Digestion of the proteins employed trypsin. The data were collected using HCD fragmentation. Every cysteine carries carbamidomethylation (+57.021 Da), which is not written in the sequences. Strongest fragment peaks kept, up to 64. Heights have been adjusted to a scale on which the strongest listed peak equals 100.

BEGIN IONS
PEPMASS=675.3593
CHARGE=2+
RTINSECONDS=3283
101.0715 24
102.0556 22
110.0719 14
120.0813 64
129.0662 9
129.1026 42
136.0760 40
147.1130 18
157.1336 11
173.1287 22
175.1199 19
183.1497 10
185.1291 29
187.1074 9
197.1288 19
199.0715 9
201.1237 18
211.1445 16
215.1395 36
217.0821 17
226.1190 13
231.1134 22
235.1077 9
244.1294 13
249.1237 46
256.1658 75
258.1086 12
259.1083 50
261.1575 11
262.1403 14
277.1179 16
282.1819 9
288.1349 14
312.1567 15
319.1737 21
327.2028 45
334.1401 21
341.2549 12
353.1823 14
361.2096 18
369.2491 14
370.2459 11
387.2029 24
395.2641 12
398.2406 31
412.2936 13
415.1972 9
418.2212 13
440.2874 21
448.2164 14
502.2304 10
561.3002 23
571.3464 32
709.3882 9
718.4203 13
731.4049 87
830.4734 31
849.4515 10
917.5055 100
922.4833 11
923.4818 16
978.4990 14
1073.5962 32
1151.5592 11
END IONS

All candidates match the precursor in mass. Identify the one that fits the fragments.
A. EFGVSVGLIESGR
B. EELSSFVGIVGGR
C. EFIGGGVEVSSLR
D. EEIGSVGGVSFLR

A, EFGVSVGLIESGR.

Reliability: 99%
Annotation: a1 102.0556 | immonium F 120.0813 | y1 175.1199 | internal-GVS-18 226.1190 | internal-GVS 244.1294 | a2 249.1237 | b2-18 259.1083 | b2 277.1179 | y3 319.1737 | b3 334.1401 | b4-18 415.1972 | y4 448.2164 | b5-18 502.2304 | y5 561.3002 | y7 731.4049 | y8 830.4734 | y9 917.5055 | y11 1073.5962